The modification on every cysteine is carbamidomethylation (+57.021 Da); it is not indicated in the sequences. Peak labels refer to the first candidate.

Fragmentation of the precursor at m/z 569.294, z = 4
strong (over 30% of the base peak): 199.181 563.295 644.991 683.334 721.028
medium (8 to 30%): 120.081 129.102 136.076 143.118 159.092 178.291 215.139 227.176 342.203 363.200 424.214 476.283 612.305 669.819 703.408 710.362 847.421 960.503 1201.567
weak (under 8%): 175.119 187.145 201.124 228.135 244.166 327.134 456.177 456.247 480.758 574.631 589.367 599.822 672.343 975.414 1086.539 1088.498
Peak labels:
644.99  y15+++
683.33  y16+++
199.18  a2
563.30  y4
721.03  y17+++
710.36  y5
847.42  y6
227.18  b2
120.08  immonium F
424.21  y6++
136.08  immonium Y
960.50  y7
342.20  b3
1201.57  b10
215.14  int. TI
480.76  y7++
187.15  int. TI-CO
175.12  y1
Best match: LLDPDRMMQTILHFPQYR [0.99]
Modified residues: none
Formula: C102H160N28O27S2
Monoisotopic mass: 2273.1449 Da
Protein's organism: Mus musculus
Neutral mass: 2273.147 Da

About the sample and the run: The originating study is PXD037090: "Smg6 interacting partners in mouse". Organism of origin: Mus musculus. Proteolysis was carried out with trypsin. Spectra were recorded on LTQ Orbitrap Elite using HCD fragmentation.